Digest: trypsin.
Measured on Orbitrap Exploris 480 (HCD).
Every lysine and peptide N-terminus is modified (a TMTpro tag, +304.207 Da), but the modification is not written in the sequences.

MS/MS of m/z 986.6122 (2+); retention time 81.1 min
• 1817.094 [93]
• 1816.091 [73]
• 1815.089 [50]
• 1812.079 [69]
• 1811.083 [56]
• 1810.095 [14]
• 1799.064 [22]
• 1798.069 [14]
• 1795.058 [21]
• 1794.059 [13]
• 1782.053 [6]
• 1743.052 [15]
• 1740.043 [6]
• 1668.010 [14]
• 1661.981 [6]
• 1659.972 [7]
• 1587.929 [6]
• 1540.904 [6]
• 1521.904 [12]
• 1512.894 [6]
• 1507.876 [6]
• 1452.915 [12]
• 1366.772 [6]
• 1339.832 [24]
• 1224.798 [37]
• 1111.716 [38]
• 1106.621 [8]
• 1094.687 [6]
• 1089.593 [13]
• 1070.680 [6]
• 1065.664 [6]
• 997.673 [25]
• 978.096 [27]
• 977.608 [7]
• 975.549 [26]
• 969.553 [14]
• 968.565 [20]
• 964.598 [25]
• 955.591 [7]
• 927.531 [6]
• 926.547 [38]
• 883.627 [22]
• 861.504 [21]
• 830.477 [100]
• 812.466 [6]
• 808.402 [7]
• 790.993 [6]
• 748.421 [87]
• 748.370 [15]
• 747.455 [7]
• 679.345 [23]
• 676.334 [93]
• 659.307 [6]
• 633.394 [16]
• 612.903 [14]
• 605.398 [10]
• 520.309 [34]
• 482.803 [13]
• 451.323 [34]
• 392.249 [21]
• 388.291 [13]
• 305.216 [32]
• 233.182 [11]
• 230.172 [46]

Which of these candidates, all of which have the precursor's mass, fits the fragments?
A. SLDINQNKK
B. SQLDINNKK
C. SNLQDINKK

Choice B (SQLDINNKK).

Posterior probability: 99%
Fragment annotation:
748.421: b4
1111.716: y4
1224.798: y5
451.323: y1
520.309: b2
305.216: tag ion
978.096: parent-NH3++
975.549: b6
997.673: y3
1339.832: y6
883.627: y2
392.249: b1
861.504: b5
633.394: b3
612.903: y5++
1089.593: b7
1452.915: y7
1521.904: b8
605.398: a3
977.608: parent-H2O++
790.993: y8++
1094.687: y4-NH3